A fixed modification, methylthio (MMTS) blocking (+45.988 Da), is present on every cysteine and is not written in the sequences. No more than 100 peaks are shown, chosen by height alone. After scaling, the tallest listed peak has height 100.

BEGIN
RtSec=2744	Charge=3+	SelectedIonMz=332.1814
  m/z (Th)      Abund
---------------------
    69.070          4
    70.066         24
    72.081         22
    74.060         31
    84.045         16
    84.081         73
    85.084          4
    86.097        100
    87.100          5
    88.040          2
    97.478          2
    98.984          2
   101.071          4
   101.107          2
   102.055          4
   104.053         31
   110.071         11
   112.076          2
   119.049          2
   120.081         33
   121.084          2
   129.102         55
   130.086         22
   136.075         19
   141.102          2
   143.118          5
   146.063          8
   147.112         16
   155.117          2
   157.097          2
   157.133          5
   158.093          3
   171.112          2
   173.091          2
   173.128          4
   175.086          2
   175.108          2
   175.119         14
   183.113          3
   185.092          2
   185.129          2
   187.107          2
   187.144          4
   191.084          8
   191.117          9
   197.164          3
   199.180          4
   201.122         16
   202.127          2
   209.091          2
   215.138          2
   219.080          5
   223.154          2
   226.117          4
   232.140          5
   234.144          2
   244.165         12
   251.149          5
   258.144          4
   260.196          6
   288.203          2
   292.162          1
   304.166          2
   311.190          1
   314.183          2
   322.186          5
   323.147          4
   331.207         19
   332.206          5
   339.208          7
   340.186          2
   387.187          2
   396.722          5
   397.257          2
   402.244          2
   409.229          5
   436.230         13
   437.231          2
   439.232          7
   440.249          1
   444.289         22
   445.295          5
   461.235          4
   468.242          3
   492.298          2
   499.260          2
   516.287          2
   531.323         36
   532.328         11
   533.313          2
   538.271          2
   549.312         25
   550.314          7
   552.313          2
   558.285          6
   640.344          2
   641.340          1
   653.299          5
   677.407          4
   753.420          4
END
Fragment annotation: [(74.060, "a1"), (84.081, "K-NH3 immonium"), (85.084, "K-NH3 immonium isotope"), (86.097, "L/I immonium"), (87.100, "L/I immonium isotope"), (88.040, "D immonium"), (101.107, "K immonium"), (120.081, "F immonium"), (121.084, "F immonium isotope"), (158.093, "y1-NH3"), (175.108, "a2"), (175.119, "y1"), (185.092, "b2-H2O"), (322.186, "y2"), (339.208, "y5++"), (396.722, "y6++"), (436.230, "y3"), (437.231, "y3 isotope"), (549.312, "y4"), (550.314, "y4 isotope"), (677.407, "y5")]
Peptide: TTDKLNFR [near certain, 99%]
Modified residues: none; Calculated monoisotopic mass: 993.5243 Da; Share of listed intensity explained: 39%; Cleavages seen: 6 of 7; From protein: tRNA ligase (TRL1, P09880); Position in protein: 726-733; Species: Saccharomyces cerevisiae

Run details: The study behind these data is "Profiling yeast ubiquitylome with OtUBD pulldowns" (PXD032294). The material is from Saccharomyces cerevisiae. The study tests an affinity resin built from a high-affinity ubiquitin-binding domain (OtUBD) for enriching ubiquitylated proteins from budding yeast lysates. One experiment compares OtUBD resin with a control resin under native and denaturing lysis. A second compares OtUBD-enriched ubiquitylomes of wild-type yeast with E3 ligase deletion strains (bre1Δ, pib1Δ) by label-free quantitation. Sample conditions: material: whole cell lysate, affinity pulldown eluate; medium: YPD; time: mid-exponential phase. Protease: trypsin. Mass spectrometer used: Q Exactive.